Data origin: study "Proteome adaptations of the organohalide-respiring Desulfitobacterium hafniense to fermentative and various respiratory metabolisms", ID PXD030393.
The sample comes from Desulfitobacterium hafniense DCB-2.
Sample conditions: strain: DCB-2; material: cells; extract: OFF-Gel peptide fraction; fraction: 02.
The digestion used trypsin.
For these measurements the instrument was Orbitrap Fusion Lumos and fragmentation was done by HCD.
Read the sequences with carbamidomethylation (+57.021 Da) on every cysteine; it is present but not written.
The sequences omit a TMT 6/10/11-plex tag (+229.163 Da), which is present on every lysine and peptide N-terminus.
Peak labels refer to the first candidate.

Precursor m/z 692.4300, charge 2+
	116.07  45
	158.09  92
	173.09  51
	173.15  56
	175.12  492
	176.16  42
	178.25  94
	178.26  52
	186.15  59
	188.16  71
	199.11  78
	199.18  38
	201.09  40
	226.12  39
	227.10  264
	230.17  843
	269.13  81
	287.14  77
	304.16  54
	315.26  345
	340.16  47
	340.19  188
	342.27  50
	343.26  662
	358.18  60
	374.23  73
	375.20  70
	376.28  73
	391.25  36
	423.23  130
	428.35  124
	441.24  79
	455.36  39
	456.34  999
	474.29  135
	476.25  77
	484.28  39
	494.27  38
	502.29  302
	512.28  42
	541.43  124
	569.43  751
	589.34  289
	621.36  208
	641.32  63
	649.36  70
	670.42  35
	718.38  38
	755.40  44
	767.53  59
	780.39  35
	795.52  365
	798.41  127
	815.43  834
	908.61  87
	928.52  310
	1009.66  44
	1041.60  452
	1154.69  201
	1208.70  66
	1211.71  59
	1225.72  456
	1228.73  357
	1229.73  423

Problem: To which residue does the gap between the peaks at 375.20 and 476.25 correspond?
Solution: The separation is 101.05, consistent with threonine (T) at residue mass 101.05.

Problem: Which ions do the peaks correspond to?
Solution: 175.12 -> y1 +R, 304.16 -> y2 +E, 375.20 -> y3 +A, 476.25 -> y4 +T, 589.34 -> y5 +L, 718.38 -> y6 +Q[+0.9840], 815.43 -> y7 +P, 928.52 -> y8 +I, 1041.60 -> y9 +L, 343.26 -> b1 +L, 456.34 -> b2 +L, 569.43 -> b3 +I, 795.52 -> b5 +PQ[+0.9840], 908.61 -> b6 +L, 1009.66 -> b7 +T, 158.09 -> y1-NH3, 287.14 -> y2-NH3, 358.18 -> y3-NH3, 798.41 -> y7-NH3, 315.26 -> a1, 428.35 -> a2, 541.43 -> a3, 767.53 -> a5, 173.09 -> int TA, 199.11 -> int PQ[+0.9840]-CO, 201.09 -> int AE, 227.10 -> int PQ[+0.9840], 340.19 -> int IPQ[+0.9840], 441.24 -> int PQ[+0.9840]LT, 512.28 -> int PQ[+0.9840]LTA, 641.32 -> int PQ[+0.9840]LTAE, 230.17 -> whole tag

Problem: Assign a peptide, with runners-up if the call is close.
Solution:
1. LLIPQ[+0.9840]LTAER, 0.99

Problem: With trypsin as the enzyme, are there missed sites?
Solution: Zero missed sites.

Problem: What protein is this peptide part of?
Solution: Ribosome-recycling factor (frr, B8FRG2), residues 100 to 109.

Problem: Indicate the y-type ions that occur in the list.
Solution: y1, y2, y3, y4, y5, y6, y7, y8 and y9.

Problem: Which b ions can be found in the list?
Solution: b1, b2, b3, b5, b6 and b7.